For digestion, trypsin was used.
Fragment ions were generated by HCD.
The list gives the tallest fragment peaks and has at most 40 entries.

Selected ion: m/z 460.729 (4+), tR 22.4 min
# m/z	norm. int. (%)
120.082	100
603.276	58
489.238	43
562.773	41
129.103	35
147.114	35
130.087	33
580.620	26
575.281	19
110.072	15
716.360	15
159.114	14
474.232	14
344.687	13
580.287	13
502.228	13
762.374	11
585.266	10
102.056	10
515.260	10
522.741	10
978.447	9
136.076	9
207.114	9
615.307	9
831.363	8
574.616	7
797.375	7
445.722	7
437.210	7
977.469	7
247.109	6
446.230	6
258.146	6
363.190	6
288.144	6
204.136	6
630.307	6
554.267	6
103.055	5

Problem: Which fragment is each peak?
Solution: 102.056 (immonium E) | 120.082 (immonium F) | 129.103 (y(1)-18) | 130.087 (y(1)-17) | 147.114 (y(1)) | 258.146 (y(2)-18) | 363.190 (y(3)) | 437.210 (y(7)-17(2+)) | 445.722 (y(7)(2+)) | 474.232 (b(4)) | 489.238 (y(8)(2+)) | 502.228 (internal SREE) | 562.773 (y(9)(2+)) | 575.281 (a(5)) | 580.287 (y(14)(3+)) | 580.620 (y(14)(3+) isotope) | 585.266 (b(5)-18) | 603.276 (b(5)) | 716.360 (b(6)) | 762.374 (y(6)) | 977.469 (y(8))

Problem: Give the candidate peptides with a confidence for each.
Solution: TSREEIFSQNRESEK - 99%

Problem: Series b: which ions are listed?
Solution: b4, b5 and b6.

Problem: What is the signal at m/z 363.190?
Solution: The ion y(3) accounts for m/z 363.190: the last 3 residues (SEK), charge 1+.

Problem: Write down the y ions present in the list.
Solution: y1, y3, y6, y7, y8, y9 and y14.

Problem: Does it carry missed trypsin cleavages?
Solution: 2 left uncut: after R3 and R11.